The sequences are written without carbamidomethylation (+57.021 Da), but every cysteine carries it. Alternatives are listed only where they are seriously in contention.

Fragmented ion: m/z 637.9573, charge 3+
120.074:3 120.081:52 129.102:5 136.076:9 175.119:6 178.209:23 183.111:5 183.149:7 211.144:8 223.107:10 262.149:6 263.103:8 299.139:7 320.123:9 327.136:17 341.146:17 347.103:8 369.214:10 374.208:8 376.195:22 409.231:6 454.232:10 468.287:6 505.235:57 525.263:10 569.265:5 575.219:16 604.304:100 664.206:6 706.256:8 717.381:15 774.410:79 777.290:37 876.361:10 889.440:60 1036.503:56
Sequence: CEGIDMAVFDGLVENSR
Confidence: very strong, 99%
Competing matches: nothing close
Elemental formula: C79H126N22O29S2; Calculated monoisotopic mass: 1910.8502 Da; Precursor error: -0.1 ppm; Intensity explained: 76%; Backbone bonds with an ion: 13 of 16; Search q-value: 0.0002; Measured neutral mass: 1910.850 Da; Residues whose order the peaks leave open: C1-G3, I4-D5
Fragment assignments:
mz,ion
604.304,y5
774.410,y7
889.440,y8
505.235,y4
1036.503,y9
120.081,imm(F)
777.290,b7
376.195,y3
575.219,b5
717.381,y6
876.361,b8
320.123,FDG internal
263.103,FD internal
706.256,b6
347.103,b3
262.149,y2
175.119,y1

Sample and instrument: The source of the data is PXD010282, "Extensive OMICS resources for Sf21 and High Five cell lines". Organisms in this study: Spodoptera frugiperda and Trichoplusia ni. Sample details: strain: High Five; material: cells; extract: tryptic peptides, high pH reversed-phase prefractionated; method: MaxQuant Andromeda peak list, HCD FTMS. The sample was digested using trypsin. Fragment peaks have been charge-reduced to 1+ wherever their charge could be determined.